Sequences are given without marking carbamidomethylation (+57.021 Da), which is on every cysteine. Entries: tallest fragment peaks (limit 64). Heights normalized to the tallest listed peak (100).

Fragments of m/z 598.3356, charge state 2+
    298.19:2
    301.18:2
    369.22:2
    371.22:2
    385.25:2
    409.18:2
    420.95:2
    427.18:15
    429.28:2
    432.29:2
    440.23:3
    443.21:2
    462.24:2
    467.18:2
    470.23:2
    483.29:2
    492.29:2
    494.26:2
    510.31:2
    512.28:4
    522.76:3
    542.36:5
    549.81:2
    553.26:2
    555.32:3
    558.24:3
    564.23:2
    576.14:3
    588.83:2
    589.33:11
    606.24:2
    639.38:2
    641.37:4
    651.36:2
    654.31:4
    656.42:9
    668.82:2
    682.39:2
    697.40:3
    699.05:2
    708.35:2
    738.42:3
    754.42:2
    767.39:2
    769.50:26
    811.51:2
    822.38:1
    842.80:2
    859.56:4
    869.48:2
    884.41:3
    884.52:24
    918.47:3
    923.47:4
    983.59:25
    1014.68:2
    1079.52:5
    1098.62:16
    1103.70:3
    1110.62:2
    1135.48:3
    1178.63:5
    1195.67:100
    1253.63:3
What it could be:
- PDVDLNLKGPK [confident]
Modified residues: none | Calculated mass: 1194.6608 Da | Matched intensity: 70% | Bond coverage: 8 of 10 | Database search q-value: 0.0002 | Protein's organism: Homo sapiens | Observed mass: 1194.657 Da | Cleavage: one end was not made by the enzyme | Residues the ladder does not order: G9-K11
What each peak is: y3 (301.18), y7 2+ (385.25), b4-H2O (409.18), b4 (427.18), y4 (429.28), int DVDL (443.21), y9-H2O 2+ (483.29), y9 2+ (492.29), y5 (542.36), y10 2+ (549.81), precursor-H2O 2+ (589.33), y6-NH3 (639.38), b6 (654.31), y6 (656.42), b7 (767.39), y7 (769.50), y8 (884.52), y9 (983.59), y10 (1098.62), precursor (1195.67)

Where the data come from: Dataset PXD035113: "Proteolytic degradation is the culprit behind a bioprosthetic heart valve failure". Species sampled: Homo sapiens. The peptides result from digestion with trypsin. Measurements were performed with maXis as the instrument.